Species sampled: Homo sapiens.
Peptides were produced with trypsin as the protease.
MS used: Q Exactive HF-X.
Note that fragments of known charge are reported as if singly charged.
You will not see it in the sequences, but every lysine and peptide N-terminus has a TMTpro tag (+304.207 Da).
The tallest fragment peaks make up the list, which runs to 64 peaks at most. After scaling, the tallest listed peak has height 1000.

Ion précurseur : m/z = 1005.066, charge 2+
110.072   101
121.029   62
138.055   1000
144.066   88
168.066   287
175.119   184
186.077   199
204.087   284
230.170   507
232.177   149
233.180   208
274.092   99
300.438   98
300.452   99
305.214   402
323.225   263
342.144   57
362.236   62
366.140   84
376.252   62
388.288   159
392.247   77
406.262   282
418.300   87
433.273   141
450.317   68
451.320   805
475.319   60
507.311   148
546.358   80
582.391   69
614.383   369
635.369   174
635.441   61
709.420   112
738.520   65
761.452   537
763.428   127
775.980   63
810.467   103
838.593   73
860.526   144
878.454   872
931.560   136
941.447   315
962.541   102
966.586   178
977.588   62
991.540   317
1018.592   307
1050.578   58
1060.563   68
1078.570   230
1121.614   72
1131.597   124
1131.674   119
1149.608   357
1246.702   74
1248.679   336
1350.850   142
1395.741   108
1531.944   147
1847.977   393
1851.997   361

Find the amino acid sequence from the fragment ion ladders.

The 2+ precursor at m/z 1005.066 corresponds to a neutral mass of 2008.117 Da.

y ladder as read from the C-terminus, with water plus a proton (19.018) as the base:
y1 451.320: +432.302 = K(+304.21)
y2 614.383: +163.063 = Y
y3 761.452: +147.069 = F
y4 860.526: +99.074 = V
y5 931.560: +71.034 = A
y6 1018.592: +87.032 = S
y7 1131.674: +113.082 = L/I
y8 1246.702: +115.028 = tentatively D
Between the last y ion and the whole peptide (MH+): 762.42 = a stretch that the mass alone does not identify

b fragments, read from the N-terminus, starting with one proton (1.007):
b1 406.262: +405.255 = T with the terminal +304.21
b2 507.311: +101.049 = T
b3 635.369: +128.058 = Q
b4 763.428: +128.059 = Q
b5 878.454: +115.026 = tentatively D
b6 991.540: +113.086 = L/I
b7 1078.570: +87.030 = S
b8 1149.608: +71.038 = A
b9 1248.679: +99.071 = V
b10 1395.741: +147.062 = F
Last b ion to MH+ minus water: 595.37 = tentatively K(+304.21) + Y, order unknown

Combined: TTQQ{115.026}LSAVFYK. These steps give only the mass of each gap. L stands for leucine or isoleucine, which have the same mass.

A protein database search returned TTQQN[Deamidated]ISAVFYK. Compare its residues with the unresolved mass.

N[Deamidated] accounts for the 115.026 gap (calc. 115.027).
The whole peptide comes to 2008.113 Da, against 2008.117 measured.

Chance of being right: 0.99
Peak assignments:
- y1, 451.32
- y2, 614.38
- y3, 761.45
- y4, 860.53
- y5, 931.56
- y6, 1018.59
- y7, 1131.67
- y8, 1246.70
- b1, 406.26
- b2, 507.31
- b3, 635.37
- b4, 763.43
- b5, 878.45
- b6, 991.54
- b7, 1078.57
- b8, 1149.61
- b9, 1248.68
- b10, 1395.74
- b7-H2O, 1060.56
- b8-H2O, 1131.60
- a7, 1050.58
- a8, 1121.61
- cleaved tag, 305.21